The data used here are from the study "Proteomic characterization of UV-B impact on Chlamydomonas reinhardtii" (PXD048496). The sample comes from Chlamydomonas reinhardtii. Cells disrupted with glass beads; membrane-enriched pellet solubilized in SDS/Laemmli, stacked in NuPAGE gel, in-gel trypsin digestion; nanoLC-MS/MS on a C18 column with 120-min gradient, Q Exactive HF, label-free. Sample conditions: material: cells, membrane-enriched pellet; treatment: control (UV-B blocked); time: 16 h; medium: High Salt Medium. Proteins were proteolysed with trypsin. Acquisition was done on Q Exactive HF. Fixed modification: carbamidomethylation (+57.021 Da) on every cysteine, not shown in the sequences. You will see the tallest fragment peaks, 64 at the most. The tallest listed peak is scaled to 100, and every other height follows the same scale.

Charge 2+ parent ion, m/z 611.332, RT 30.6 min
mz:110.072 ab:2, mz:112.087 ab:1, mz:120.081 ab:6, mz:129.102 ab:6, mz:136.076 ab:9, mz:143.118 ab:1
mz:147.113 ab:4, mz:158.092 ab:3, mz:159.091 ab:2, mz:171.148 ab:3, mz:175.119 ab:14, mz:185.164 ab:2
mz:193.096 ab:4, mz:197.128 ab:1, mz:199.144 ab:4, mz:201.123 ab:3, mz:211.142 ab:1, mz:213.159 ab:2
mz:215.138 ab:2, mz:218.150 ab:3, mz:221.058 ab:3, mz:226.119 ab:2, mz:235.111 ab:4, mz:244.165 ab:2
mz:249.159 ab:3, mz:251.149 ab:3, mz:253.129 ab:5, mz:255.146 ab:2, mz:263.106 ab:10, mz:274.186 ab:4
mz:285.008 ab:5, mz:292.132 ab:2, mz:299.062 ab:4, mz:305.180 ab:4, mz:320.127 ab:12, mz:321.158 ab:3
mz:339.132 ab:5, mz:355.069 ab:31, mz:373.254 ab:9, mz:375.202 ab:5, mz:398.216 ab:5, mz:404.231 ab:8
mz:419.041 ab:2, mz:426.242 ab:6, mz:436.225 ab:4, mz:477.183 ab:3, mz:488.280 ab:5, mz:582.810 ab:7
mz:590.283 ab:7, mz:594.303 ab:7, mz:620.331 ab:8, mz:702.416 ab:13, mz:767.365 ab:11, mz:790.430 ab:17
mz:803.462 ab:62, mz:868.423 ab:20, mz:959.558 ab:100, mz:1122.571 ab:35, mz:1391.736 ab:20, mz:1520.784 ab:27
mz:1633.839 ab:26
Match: VM[Dioxidation]GVTTLDVVR
Posterior probability: 90%
Molecular formula: C51H92N14O18S | Matched intensity: 50%
Peak assignments: {"175.119": "y1+", "274.186": "y2+", "373.254": "y3+", "488.280": "y4+", "702.416": "y6+", "803.462": "y7+", "959.558": "y9+", "1122.571": "y10+", "263.106": "b2+", "320.127": "b3+", "158.092": "y1-NH3+", "235.111": "a2+", "292.132": "a3+", "171.148": "int. VV-CO", "197.128": "int. TL-H2O", "199.144": "int. VV", "201.123": "int. VT", "215.138": "int. TL", "221.058": "int. M[Dioxidation]G", "112.087": "imm. R-NH3"}